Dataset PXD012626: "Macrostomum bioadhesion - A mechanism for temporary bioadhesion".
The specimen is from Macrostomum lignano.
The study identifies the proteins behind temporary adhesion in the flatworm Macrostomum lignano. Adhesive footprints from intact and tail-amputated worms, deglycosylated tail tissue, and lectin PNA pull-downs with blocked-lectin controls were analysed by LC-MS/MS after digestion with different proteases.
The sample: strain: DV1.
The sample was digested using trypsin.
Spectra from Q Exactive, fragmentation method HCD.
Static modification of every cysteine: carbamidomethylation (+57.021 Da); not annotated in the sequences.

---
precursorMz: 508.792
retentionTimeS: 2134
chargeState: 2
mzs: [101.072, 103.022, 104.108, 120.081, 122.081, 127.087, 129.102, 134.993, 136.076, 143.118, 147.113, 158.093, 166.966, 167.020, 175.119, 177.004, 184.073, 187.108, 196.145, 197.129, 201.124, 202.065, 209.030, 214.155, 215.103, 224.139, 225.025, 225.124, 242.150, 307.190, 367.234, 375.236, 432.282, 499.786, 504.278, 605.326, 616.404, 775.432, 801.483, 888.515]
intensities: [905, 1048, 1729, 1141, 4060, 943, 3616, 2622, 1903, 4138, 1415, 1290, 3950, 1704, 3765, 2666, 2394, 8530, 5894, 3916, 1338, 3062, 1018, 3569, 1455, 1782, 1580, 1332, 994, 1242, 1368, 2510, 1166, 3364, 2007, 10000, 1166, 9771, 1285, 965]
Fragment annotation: y1 175.119, y3 375.236, y4 504.278, y5 605.326, y7 775.432, y8 888.515, b2 242.150, y1-NH3 158.093, b2-H2O 224.139, b2-NH3 225.124, a1 101.072, a2 214.155, precursor-H2O++ 499.786
Likeliest peptide: QLGITESLR
Reliability: 99%
Elemental formula: C43H77N13O15
Calculated mass: 1015.5662 Da
Explained intensity: 39%
Backbone bonds with an ion: 6 of 8
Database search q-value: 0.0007
Neutral mass: 1015.569 Da
Order not fixed by the main ion series: G3-I4, S7-L8